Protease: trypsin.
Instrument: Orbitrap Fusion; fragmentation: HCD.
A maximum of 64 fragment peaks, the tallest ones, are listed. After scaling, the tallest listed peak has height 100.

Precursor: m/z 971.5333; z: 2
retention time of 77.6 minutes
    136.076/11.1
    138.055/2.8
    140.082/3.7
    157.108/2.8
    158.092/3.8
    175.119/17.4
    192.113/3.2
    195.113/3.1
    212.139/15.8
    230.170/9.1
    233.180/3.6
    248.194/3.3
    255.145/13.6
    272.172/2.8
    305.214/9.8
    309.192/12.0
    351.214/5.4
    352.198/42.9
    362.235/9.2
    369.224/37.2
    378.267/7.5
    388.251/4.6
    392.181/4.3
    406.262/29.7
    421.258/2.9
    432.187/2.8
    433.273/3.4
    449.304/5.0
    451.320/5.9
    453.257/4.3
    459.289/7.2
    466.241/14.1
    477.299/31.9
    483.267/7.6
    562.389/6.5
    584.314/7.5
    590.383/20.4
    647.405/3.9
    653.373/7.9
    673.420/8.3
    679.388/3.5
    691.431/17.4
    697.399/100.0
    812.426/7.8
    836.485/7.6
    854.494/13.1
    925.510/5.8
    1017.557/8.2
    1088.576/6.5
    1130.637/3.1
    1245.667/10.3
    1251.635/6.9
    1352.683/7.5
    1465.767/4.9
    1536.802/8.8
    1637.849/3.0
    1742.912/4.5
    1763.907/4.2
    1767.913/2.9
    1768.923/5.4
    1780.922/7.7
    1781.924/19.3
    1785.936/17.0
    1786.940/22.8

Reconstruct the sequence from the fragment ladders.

Precursor record: m/z 971.5333 | charge 2+ | neutral mass 1941.052 Da.

y ladder, read from the C-terminal end, beginning with water plus a proton (19.018):
y1 175.119: +156.101 = R
y2 272.172: +97.053 = P
y3 369.224: +97.052 = P
y4 483.267: +114.043 = N
y5 584.314: +101.047 = T
y6 697.399: +113.085 = L/I
y7 812.426: +115.027 = D
y8 925.510: +113.084 = L/I
y9 1088.576: +163.066 = Y
y10 1251.635: +163.059 = Y
y11 1352.683: +101.048 = T
y12 1465.767: +113.084 = L/I
y13 1536.802: +71.035 = A
Last y ion to MH+: 405.26 = T with the terminal +304.21

b ions in order from the N-terminus, measured from a proton (1.007):
b1 406.262: +405.255 = T with the terminal +304.21
b2 477.299: +71.037 = A
b3 590.383: +113.084 = L/I
b4 691.431: +101.048 = T
b5 854.494: +163.063 = Y
b6 1017.557: +163.063 = Y
b7 1130.637: +113.080 = L/I
b8 1245.667: +115.030 = D

The peptide comes out as [TMTpro]-TALTYYLDITNPPR, calculated mass 1941.053 Da. Caveat: nothing in these steps tells L from I.

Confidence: 99%
Annotation: y_1 = 175.119, y_2 = 272.172, y_3 = 369.224, y_4 = 483.267, y_5 = 584.314, y_6 = 697.399, y_7 = 812.426, y_8 = 925.510, y_9 = 1088.576, y_10 = 1251.635, y_11 = 1352.683, y_12 = 1465.767, y_13 = 1536.802, b_1 = 406.262, b_2 = 477.299, b_3 = 590.383, b_4 = 691.431, b_5 = 854.494, b_6 = 1017.557, b_7 = 1130.637, b_8 = 1245.667, y_1-18 = 157.108, y_1-17 = 158.092, y_2-17 = 255.145, y_3-18 = 351.214, y_3-17 = 352.198, y_4-17 = 466.241, y_6-18 = 679.388, b_2-18 = 459.289, b_4-18 = 673.420, b_5-18 = 836.485, a_1 = 378.267, a_2 = 449.304, a_3 = 562.389, internal PP = 195.113, internal YLD = 392.181, imm Y = 136.076, whole tag = 305.214